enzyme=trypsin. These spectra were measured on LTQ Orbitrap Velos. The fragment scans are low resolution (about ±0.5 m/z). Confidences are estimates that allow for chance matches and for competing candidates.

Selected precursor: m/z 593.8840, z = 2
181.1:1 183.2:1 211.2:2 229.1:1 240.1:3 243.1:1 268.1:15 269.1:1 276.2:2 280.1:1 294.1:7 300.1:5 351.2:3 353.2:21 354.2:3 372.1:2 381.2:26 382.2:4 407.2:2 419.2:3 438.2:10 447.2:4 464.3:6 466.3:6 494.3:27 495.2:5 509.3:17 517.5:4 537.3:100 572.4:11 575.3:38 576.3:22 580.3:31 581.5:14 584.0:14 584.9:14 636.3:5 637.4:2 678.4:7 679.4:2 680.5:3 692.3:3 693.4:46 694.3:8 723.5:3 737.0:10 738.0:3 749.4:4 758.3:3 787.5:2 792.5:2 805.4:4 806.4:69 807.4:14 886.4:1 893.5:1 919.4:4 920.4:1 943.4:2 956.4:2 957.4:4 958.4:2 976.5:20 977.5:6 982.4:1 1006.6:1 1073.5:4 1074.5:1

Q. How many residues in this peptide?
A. 12 residues.

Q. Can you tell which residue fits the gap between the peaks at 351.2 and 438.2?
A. The spacing of 87.0 matches serine (S), whose residue mass is 87.0.

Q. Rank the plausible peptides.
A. IPGIIIAASAVR[Label:13C(6)], probability 0.99

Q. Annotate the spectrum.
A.
181.1 → y1
240.1 → a3
268.1 → b3
280.1 → y2
351.2 → y3
353.2 → a4
381.2 → b4
382.2 → b4 iso1
438.2 → y4
466.3 → a5
494.3 → b5
495.2 → b5 iso1
509.3 → y5
537.3 → y11(2+)
580.3 → y6
584.9 → precursor-H2O(2+)
678.4 → b7
679.4 → b7 iso1
693.4 → y7
694.3 → y7 iso1
749.4 → b8
806.4 → y8
807.4 → y8 iso1
919.4 → y9
920.4 → y9 iso1
976.5 → y10
977.5 → y10 iso1
1006.6 → b11
1073.5 → y11
1074.5 → y11 iso1

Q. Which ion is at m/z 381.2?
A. The ion b4 gives the peak at m/z 381.2; it corresponds to the first 4 residues (IPGI), charge 1+.